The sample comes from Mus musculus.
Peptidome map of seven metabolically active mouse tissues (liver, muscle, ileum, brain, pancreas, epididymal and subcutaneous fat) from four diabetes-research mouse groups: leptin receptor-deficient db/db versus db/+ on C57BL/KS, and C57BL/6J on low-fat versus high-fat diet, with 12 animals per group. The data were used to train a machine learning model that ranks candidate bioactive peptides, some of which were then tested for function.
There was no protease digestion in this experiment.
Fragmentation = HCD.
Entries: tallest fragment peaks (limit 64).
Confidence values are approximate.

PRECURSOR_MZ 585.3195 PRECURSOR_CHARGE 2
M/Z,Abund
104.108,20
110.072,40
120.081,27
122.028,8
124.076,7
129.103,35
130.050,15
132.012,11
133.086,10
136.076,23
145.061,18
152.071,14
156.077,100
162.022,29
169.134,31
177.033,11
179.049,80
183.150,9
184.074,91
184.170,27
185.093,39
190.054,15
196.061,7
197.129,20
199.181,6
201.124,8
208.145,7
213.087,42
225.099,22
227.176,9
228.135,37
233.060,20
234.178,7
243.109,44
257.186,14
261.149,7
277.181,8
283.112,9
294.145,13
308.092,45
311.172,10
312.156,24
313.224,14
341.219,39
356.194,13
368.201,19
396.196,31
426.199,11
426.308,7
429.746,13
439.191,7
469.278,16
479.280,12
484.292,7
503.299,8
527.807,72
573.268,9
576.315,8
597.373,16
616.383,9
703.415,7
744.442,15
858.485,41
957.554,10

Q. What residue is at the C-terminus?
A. Histidine, i.e. H.

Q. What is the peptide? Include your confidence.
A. DPVNFKLLSH
ID confidence: near certain, 99%

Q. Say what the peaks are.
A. imm H 110.072, imm F 120.081, y1+ 156.077, internal PV-CO 169.134, a2+ 185.093, internal PV 197.129, internal LL-CO 199.181, internal LS 201.124, b2+ 213.087, y2-H2O+ 225.099, internal LL 227.176, y2+ 243.109, b3-H2O+ 294.145, internal PVN 311.172, b3+ 312.156, y3+ 356.194, b4+ 426.199, y7++ 429.746, y4+ 469.278, y8++ 479.280, internal NFKL 503.299, y9++ 527.807, b5+ 573.268, precursor-H2O++ 576.315, y5+ 597.373, y6+ 744.442, y7+ 858.485, y8+ 957.554